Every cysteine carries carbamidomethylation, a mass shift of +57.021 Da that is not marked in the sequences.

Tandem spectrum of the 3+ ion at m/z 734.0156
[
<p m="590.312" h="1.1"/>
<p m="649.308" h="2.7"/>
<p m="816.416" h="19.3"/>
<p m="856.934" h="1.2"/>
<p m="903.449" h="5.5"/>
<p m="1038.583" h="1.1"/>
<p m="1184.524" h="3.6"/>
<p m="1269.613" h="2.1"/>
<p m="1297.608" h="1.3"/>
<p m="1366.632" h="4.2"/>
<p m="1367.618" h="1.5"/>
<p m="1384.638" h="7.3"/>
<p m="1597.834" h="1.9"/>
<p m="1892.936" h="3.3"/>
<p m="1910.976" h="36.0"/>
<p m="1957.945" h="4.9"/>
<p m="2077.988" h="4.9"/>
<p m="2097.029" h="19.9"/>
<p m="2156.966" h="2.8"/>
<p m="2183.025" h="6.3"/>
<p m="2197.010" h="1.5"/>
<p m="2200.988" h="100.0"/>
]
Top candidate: NQSTLHPEYNLSPEGSASLR (confidence 60%)
Precursor neutral mass: 2199.025 Da
Annotated peaks: 649.308 b11++, 816.416 y8, 903.449 y9, 1184.524 b10, 1269.613 a11, 1297.608 b11, 1366.632 b12-H2O, 1367.618 b12-NH3, 1384.638 b12, 1957.945 y18

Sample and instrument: Taxonomy: Periconia digitata. Experimental condition: strain: Y3 (CNCM I-4278); material: mycelium. The peptides come from proteins digested with trypsin. Recorded on timsTOF Pro.